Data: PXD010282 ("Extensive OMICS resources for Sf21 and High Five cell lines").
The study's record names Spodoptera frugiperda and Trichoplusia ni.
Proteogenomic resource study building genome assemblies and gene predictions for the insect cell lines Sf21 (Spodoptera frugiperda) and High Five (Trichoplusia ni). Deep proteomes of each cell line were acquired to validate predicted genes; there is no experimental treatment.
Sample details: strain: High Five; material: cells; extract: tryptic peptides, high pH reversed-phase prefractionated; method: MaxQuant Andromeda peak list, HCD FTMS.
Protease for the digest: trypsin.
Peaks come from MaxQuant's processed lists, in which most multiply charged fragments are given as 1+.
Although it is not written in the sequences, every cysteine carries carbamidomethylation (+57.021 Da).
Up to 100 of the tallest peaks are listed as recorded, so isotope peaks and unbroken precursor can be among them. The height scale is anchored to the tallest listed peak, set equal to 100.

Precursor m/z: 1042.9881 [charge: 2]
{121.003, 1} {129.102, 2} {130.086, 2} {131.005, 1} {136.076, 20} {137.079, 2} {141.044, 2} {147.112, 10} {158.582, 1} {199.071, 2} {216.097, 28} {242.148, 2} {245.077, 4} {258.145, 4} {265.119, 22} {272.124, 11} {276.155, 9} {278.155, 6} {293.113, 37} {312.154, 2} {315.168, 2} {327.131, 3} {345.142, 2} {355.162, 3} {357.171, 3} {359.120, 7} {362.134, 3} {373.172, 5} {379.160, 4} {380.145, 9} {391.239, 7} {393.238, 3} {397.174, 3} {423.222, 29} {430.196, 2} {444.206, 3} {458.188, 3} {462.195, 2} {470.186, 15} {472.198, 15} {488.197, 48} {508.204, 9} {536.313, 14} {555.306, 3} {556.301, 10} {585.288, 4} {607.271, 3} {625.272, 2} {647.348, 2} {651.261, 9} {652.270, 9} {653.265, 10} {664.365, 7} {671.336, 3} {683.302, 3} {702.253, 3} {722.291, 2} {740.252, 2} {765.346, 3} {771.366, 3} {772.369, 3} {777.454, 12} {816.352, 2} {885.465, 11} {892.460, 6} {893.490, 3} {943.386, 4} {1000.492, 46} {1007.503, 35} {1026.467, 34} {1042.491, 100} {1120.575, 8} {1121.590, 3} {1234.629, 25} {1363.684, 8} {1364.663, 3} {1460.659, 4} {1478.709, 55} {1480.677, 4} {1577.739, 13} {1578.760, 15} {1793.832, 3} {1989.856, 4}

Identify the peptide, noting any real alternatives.
YESQVDENIDDLQIFEK
Estimated confidence: 99%

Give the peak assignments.
129.102: y1-H2O, 130.086: y1-NH3, 136.076: imm Y, 137.079: imm Y M+1, 147.112: y1, 216.097: int. SQ, 242.148: int. LQ, 245.077: int. DE, 258.145: y2-H2O, 265.119: a2, 276.155: y2, 293.113: b2, 315.168: int. SQV, 327.131: int. ESQ-H2O, 345.142: int. ESQ, 359.120: int. DEN, 362.134: b3-H2O, 380.145: b3, 423.222: y3, 444.206: int. ESQV, 458.188: int. VDEN, 508.204: b4, 536.313: y4, 607.271: b5, 647.348: y5-NH3, 664.365: y5, 722.291: b6, 777.454: y6, 892.460: y7, 1007.503: y8, 1120.575: y9, 1234.629: y10, 1363.684: y11, 1478.709: y12

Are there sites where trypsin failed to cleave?
None.

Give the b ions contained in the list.
b2, b3, b4, b5 and b6.

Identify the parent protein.
Cartilage-associated protein-like (LOC113496507, A0A7E5VTT1, Trichoplusia ni), residues 76 to 92.